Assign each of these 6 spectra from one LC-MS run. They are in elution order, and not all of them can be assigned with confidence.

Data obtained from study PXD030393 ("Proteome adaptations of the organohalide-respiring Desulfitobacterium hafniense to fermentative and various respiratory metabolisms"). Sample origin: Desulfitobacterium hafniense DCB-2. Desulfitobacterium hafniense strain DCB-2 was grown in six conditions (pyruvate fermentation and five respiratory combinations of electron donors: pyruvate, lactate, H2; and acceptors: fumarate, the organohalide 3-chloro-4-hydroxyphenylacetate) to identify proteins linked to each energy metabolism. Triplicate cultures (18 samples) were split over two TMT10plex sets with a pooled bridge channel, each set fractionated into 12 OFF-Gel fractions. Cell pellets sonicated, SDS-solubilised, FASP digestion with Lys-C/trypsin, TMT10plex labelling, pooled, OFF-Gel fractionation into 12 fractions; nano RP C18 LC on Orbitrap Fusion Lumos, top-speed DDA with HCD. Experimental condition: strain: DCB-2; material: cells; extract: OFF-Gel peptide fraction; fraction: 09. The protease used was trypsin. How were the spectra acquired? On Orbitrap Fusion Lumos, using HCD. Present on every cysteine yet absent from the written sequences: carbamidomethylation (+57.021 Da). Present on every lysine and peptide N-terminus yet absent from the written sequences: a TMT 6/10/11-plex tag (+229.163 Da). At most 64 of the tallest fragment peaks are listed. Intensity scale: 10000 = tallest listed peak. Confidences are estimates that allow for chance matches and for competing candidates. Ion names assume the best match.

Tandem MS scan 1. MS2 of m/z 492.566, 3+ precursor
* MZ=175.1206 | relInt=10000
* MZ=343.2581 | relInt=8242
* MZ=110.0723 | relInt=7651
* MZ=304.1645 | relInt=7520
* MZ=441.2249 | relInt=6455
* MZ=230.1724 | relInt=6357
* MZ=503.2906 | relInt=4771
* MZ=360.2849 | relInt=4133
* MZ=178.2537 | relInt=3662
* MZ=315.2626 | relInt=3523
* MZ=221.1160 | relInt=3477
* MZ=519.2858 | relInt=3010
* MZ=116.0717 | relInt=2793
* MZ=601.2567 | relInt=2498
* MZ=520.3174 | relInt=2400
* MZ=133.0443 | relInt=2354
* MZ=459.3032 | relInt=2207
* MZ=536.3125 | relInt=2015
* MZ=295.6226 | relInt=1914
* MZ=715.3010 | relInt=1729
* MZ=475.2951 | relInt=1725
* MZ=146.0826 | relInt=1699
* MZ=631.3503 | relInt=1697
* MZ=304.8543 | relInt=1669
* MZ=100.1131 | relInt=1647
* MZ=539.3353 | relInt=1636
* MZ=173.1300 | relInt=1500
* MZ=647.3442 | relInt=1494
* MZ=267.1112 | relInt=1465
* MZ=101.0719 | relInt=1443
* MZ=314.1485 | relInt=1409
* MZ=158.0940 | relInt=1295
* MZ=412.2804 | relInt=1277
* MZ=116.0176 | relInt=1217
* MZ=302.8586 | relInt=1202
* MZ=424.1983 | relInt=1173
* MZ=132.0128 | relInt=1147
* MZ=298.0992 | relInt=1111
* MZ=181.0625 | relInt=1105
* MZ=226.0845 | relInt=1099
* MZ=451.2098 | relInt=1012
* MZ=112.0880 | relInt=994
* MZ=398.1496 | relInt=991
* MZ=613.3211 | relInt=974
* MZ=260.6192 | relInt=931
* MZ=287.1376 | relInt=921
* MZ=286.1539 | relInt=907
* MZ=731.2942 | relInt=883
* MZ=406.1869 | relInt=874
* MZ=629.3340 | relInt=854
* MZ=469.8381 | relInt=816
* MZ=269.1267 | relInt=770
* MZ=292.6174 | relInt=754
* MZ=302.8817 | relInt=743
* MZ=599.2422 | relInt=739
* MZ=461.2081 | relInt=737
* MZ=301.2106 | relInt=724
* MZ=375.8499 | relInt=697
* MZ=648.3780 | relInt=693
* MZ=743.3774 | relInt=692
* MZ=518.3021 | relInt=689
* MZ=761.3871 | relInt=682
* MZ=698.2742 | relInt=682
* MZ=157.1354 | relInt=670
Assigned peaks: nothing assigned
Matches: no peptide assigned
Observed mass: 1474.676 Da

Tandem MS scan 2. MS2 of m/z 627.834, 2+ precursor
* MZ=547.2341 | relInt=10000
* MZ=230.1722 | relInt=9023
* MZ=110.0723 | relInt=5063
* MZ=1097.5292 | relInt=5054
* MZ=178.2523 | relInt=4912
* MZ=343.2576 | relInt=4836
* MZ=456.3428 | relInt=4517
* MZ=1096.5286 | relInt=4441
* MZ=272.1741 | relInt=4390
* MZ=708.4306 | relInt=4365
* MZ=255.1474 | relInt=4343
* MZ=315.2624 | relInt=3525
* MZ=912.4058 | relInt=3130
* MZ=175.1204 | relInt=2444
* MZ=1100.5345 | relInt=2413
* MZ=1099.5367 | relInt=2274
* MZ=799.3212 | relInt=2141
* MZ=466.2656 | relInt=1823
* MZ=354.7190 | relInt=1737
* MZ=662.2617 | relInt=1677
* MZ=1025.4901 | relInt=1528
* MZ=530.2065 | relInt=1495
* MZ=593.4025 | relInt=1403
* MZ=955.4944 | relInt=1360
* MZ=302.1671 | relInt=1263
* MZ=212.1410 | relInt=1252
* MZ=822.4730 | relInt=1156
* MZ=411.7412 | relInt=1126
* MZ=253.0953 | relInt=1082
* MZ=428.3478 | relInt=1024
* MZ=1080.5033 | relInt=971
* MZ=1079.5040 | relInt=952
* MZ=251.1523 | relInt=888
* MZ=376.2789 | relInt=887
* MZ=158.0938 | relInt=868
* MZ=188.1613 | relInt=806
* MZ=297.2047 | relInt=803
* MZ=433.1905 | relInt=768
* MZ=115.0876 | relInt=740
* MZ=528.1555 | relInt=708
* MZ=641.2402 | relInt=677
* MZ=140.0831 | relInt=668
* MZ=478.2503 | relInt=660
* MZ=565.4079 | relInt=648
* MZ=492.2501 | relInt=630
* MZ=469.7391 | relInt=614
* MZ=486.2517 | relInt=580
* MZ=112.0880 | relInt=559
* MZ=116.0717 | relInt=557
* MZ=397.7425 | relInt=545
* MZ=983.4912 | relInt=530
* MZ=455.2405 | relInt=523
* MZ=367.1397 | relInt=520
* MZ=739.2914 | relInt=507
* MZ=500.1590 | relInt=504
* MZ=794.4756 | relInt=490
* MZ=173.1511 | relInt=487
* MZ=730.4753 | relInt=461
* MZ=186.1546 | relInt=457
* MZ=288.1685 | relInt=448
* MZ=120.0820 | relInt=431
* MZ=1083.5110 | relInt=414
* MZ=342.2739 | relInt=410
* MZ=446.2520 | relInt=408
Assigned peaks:
  175.1204 y1+
  272.1741 y2+
  547.2341 y4+
  662.2617 y5+
  799.3212 y6+
  912.4058 y7+
  343.2576 b1+
  456.3428 b2+
  593.4025 b3+
  708.4306 b4+
  354.7190 b4++
  983.4912 b6+
  492.2501 b6++
  158.0938 y1-NH3+
  255.1474 y2-NH3+
  530.2065 y4-NH3+
  315.2624 a1+
  428.3478 a2+
  565.4079 a3+
  955.4944 a6+
  251.1523 int. LH
  253.0953 int. HD
  528.1555 int. HDN[+0.9840]C
  110.0723 Imm-H
  112.0880 Imm-R-NH3
  230.1722 intact tag
Matches:
1. LLHDN[+0.9840]CPR, probability 0.90
Molecular formula: C50[13C]4H88N15[15N]O16S
Protein match: Hydrogenase (NiFe) small subunit HydA (Dhaf_2743, B8FWF7)
Residues: 228-235
Observed mass: 1253.653 Da

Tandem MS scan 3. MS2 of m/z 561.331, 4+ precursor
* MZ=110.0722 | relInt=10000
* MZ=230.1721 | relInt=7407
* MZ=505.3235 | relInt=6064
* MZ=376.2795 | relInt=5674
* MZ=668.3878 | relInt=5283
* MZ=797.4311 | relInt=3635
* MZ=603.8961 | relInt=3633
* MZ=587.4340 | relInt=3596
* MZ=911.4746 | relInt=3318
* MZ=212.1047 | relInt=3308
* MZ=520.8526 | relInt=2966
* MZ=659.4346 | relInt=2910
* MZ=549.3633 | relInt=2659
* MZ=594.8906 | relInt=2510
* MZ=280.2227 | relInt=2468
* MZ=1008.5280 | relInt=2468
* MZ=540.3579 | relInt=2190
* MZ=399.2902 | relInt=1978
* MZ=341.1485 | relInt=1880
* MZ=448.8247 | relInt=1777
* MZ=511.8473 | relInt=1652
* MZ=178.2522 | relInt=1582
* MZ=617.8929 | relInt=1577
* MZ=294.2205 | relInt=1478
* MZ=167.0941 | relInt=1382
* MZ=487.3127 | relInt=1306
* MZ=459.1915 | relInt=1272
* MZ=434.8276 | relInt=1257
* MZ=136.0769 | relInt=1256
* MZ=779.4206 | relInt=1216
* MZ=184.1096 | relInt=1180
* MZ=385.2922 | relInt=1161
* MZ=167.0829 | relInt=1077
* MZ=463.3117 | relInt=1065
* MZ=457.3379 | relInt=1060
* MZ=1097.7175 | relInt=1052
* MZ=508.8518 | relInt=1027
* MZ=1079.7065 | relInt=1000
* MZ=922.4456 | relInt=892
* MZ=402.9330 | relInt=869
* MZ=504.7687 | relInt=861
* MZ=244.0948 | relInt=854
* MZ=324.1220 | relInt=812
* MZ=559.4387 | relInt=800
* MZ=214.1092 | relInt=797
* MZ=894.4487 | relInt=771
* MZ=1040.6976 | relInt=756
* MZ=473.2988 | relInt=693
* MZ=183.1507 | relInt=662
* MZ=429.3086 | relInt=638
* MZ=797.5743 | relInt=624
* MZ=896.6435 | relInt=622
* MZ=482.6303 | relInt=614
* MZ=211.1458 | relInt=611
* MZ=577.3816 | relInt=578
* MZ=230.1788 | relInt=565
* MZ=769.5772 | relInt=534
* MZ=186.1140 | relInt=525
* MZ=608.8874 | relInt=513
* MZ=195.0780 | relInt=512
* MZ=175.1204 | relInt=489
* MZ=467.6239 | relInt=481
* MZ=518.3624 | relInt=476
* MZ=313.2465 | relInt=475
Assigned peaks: nothing assigned
Matches: no peptide assigned
Observed mass: 2241.295 Da

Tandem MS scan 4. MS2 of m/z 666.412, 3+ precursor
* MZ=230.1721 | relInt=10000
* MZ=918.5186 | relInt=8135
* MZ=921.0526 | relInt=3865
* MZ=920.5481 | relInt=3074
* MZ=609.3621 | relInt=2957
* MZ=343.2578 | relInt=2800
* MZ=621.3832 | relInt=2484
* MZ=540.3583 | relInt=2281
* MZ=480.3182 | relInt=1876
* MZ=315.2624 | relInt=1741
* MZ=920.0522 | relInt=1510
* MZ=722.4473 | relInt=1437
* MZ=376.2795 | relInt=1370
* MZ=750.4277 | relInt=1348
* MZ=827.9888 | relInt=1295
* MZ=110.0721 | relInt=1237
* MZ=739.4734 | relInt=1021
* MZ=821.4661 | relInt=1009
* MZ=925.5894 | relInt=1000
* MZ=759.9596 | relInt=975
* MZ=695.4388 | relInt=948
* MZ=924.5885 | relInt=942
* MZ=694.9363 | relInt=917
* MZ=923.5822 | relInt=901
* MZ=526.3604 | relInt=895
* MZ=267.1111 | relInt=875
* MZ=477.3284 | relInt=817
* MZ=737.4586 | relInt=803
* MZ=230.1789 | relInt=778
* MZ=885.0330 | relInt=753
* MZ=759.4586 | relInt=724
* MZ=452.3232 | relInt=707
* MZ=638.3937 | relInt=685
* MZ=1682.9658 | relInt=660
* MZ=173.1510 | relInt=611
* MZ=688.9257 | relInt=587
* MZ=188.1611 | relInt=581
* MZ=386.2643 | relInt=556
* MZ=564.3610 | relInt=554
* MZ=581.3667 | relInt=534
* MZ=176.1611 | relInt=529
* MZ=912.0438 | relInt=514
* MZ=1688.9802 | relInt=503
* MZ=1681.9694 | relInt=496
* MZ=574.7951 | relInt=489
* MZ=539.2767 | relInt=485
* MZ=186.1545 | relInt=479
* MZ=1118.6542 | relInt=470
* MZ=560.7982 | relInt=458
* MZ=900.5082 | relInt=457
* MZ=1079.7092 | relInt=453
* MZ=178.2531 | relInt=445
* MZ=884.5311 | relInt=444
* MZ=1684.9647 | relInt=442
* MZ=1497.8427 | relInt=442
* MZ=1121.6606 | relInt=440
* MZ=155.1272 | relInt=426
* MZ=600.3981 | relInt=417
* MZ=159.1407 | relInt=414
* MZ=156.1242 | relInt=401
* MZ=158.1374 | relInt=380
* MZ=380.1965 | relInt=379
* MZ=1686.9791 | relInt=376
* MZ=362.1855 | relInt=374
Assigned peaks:
  376.2795 y1+
  477.3284 y2+
  564.3610 y3+
  621.3832 y4+
  750.4277 y5+
  821.4661 y6+
  918.5186 y7+
  638.3937 y8++
  694.9363 y9++
  759.4586 y10++
  827.9888 y11++
  343.2578 b1+
  480.3182 b2+
  609.3621 b3+
  722.4473 b4+
  1079.7092 b5+
  540.3583 b5++
  688.9257 b8++
  900.5082 y7-H2O+
  315.2624 a1+
  452.3232 a2+
  581.3667 a3+
  267.1111 int. HE
  362.1855 int. HEL-H2O
  380.1965 int. HEL
  526.3604 int. KPA
  600.3981 int. ELK
  737.4586 int. HELK
  110.0721 Imm-H
  230.1721 intact tag
  695.4388 y9++ isotope
  759.9596 y10++ isotope
Matches:
1. LHELKPAQ[+0.9840]GSTK, probability 0.99
Molecular formula: C81[13C]12H156N19[15N]3O25
Protein match: Large ribosomal subunit protein uL15 (rplO, B8G1Y5)
Residues: 3-14
Observed mass: 1996.214 Da

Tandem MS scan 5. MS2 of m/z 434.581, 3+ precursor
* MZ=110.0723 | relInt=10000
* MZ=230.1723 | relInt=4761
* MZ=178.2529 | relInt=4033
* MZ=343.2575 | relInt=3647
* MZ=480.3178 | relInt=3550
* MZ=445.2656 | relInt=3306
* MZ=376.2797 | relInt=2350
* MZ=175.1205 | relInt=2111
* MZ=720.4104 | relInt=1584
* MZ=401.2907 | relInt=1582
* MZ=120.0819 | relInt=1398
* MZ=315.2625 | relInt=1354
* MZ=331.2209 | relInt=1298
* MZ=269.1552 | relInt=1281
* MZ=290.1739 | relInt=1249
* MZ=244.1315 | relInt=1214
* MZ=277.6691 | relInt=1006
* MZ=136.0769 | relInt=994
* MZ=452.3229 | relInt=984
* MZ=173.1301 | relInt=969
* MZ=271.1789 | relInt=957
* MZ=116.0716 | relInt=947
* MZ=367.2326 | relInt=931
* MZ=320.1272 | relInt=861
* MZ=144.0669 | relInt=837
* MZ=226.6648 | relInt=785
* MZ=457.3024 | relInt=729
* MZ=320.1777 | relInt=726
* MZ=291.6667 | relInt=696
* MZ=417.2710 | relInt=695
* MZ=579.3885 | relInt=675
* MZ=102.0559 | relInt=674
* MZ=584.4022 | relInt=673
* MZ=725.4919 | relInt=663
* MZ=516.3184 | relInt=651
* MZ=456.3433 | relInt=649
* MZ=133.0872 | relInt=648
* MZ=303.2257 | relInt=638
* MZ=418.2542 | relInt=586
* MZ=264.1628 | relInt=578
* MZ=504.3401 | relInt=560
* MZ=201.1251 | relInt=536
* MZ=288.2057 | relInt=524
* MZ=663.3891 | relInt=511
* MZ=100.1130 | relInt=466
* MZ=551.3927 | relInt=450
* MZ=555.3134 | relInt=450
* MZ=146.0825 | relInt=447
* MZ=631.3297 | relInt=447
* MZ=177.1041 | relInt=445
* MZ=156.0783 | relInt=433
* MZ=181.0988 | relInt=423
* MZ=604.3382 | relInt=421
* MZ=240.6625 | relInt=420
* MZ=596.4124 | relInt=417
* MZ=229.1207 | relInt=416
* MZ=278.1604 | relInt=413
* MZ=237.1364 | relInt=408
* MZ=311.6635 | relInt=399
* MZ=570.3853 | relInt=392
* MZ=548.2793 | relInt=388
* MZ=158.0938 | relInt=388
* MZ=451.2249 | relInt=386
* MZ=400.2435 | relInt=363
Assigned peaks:
  175.1205 y1+
  288.2057 y2+
  401.2907 y3+
  516.3184 y4+
  663.3891 y5+
  720.4104 y6+
  331.2209 b1+
  445.2656 b2+
  291.6667 b3++
  320.1777 b4++
  451.2249 b6++
  158.0938 y1-NH3+
  271.1789 y2-NH3+
  311.6635 b4-NH3++
  303.2257 a1+
  417.2710 a2+
  320.1272 int. GFD
  110.0723 Imm-H
  120.0819 Imm-F
  230.1723 intact tag
Matches:
1. TNHGFDILR, probability 0.99
Molecular formula: C55[13C]4H93N16[15N]O16
Protein match: Metal dependent phosphohydrolase (Dhaf_1030, B8FZL6)
Residues: 192-200
Observed mass: 1300.721 Da

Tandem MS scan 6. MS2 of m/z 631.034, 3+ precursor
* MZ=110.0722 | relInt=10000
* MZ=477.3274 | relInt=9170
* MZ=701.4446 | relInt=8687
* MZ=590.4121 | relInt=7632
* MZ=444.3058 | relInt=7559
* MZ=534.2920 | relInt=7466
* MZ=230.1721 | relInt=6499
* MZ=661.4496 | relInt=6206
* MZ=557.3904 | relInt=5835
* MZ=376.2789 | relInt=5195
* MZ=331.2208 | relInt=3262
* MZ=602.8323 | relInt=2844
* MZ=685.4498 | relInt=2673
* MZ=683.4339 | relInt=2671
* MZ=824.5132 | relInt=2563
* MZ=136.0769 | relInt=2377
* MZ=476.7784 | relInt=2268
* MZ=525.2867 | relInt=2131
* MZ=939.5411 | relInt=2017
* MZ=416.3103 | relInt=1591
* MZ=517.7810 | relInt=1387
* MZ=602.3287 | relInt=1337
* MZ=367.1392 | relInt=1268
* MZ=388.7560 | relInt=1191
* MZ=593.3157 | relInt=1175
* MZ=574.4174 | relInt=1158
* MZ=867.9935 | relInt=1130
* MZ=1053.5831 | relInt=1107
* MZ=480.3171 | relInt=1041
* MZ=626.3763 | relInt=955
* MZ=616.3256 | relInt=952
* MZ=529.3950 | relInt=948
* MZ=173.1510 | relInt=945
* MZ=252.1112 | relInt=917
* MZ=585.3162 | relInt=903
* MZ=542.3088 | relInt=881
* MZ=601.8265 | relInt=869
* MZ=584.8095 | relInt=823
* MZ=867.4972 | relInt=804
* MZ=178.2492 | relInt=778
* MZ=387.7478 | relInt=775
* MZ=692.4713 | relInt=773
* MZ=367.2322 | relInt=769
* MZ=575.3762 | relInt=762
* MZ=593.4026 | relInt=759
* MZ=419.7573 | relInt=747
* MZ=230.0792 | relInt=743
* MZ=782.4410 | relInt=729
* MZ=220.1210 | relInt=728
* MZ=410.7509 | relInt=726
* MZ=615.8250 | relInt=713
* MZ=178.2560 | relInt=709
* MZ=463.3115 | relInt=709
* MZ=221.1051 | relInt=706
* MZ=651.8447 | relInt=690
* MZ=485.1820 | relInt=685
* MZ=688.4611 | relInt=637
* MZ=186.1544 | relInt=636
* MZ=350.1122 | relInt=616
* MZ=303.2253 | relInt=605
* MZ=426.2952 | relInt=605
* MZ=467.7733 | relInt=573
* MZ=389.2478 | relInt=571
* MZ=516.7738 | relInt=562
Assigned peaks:
  376.2789 y1+
  477.3274 y2+
  590.4121 y3+
  661.4496 y4+
  824.5132 y5+
  939.5411 y6+
  1053.5831 y7+
  331.2208 b1+
  444.3058 b2+
  557.3904 b3+
  685.4498 b4+
  419.7573 b5++
  476.7784 b6++
  534.2920 b7++
  615.8250 b8++
  426.2952 b2-H2O+
  410.7509 b5-H2O++
  467.7733 b6-H2O++
  525.2867 b7-H2O++
  303.2253 a1+
  416.3103 a2+
  529.3950 a3+
  230.0792 int. ND
  110.0722 Imm-H
  136.0769 Imm-Y
  230.1721 intact tag
  616.3256 b8++ isotope
Matches:
1. TIIQH[+15.9949]NDYALTK, probability 0.65
2. another sequence or form, probability 0.35
Observed mass: 1890.080 Da